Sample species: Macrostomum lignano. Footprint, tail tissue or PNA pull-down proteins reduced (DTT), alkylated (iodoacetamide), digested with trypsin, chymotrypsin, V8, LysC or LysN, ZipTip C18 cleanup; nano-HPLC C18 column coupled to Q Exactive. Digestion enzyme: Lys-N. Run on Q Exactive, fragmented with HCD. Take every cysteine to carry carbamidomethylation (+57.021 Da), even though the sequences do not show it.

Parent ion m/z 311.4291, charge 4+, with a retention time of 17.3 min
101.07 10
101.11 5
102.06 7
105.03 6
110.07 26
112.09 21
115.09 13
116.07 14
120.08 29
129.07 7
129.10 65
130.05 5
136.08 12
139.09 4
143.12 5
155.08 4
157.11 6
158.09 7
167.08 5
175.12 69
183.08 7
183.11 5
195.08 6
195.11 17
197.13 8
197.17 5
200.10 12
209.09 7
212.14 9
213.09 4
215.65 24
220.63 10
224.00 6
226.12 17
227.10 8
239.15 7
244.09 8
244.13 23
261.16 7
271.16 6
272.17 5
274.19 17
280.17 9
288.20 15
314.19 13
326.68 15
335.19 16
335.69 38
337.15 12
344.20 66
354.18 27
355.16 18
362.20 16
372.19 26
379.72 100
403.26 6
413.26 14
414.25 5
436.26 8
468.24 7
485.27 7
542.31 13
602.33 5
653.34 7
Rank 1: KDQLAQEVRR
Certainty: 99%
Alternatives: none
Theoretical neutral mass: 1241.6840 Da | Error: +2.6 ppm | Explained intensity: 60% | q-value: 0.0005 | Neutral mass: 1241.687 Da | Cleavage: one end was not made by the enzyme | Order not fixed by the main ion series: K1-D2, V8-R9
Fragment ions:
175.12  y1 +R
215.65  y3²⁺ +VR
280.17  y4²⁺ +E
344.20  y5²⁺ +Q
379.72  y6²⁺ +A
436.26  y7²⁺ +L
244.13  b2 +KD
372.19  b3 +Q
485.27  b4 +L
157.11  y1-H2O
158.09  y1-NH3
314.19  y2-NH3
413.26  y3-NH3
542.31  y4-NH3
271.16  y4-H2O²⁺
335.19  y5-H2O²⁺
335.69  y5-NH3²⁺
226.12  b2-H2O
227.10  b2-NH3
354.18  b3-H2O
355.16  b3-NH3
468.24  b4-NH3
101.11  a1
200.10  internal-AQ
244.09  internal-DQ
101.07  imm. Q
102.06  imm. E
112.09  imm. R-NH3